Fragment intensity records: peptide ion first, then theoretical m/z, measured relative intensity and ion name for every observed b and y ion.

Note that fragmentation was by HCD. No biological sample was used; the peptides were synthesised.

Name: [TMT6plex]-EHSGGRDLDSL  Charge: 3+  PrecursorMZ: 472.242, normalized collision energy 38
110.071: 52% <imm. H>
132.102: 52% <y1>
219.134: 23% <y2>
248.639: 38% <b2(2+)>
292.156: 8% <b3(2+)>
320.666: 2% <b4(2+)>
359.213: 83% <b1>
427.228: 5% <b6(2+)>
484.741: 40% <b7(2+)>
496.272: 30% <b2>
541.283: 10% <b8(2+)>
583.304: 3% <b3>
598.797: 100% <b9(2+)>
640.325: 3% <b4>
642.312: 10% <b10(2+)>
697.347: 2% <b5>
775.394: 2% <y7>
832.416: 10% <y8>
919.448: 10% <y9>
968.475: 3% <b7>

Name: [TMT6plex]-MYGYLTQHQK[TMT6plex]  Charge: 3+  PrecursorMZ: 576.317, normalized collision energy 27
321.200: 98% <y3(2+)>
361.211: 5% <b1>
376.276: 60% <y1>
385.230: 12% <y4(2+)>
435.753: 25% <y5(2+)>
492.295: 7% <y6(2+)>
504.334: 100% <y2>
524.274: 4% <b2>
573.827: 2% <y7(2+)>
581.295: 12% <b3>
602.338: 3% <y8(2+)>
612.308: 35% <b8(2+)>
641.393: 62% <y3>
676.337: 25% <b9(2+)>
683.869: 5% <y9(2+)>
744.359: 35% <b4>
769.452: 8% <y4>
857.443: 26% <b5>
870.500: 5% <y5>
958.491: 17% <b6>
1086.549: 23% <b7>

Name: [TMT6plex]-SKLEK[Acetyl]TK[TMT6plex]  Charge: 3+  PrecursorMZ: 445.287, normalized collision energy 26
324.218: 10% <y3(2+)>
344.216: 2% <b4(2+)>
376.276: 24% <y1>
388.739: 2% <y4(2+)>
429.268: 7% <b5(2+)>
445.297: 100% <b2>
477.323: 33% <y2>
479.792: 2% <b6(2+)>
558.381: 12% <b3>
647.429: 12% <y3>
687.424: 6% <b4>
776.472: 2% <y4>

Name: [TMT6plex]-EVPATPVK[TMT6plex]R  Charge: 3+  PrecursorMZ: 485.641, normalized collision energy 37
175.119: 71% <y1>
359.213: 49% <b1>
364.753: 15% <y4(2+)>
458.281: 100% <b2>
499.321: 83% <y7(2+)>
548.856: 31% <y8(2+)>
555.334: 12% <b3>
626.371: 57% <b4>
640.903: 20% <b8(2+)>
727.419: 25% <b5>
728.498: 25% <y4>
829.546: 7% <y5>
900.583: 9% <y6>
997.636: 49% <y7>

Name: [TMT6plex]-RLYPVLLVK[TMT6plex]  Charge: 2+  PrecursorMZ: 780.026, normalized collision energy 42
376.276: 100% <y1>
380.239: 5% <b4(2+)>
386.271: 78% <b1>
429.774: 9% <b5(2+)>
475.344: 48% <y2>
486.316: 14% <b6(2+)>
499.355: 15% <b2>
542.858: 5% <b7(2+)>
588.428: 34% <y3>
662.419: 14% <b3>
701.512: 20% <y4>
759.471: 3% <b4>
800.581: 3% <y5>
858.540: 11% <b5>
897.633: 34% <y6>
971.624: 11% <b6>
1060.697: 9% <y7>
1084.708: 10% <b7>
1173.781: 5% <y8>
1183.776: 8% <b8>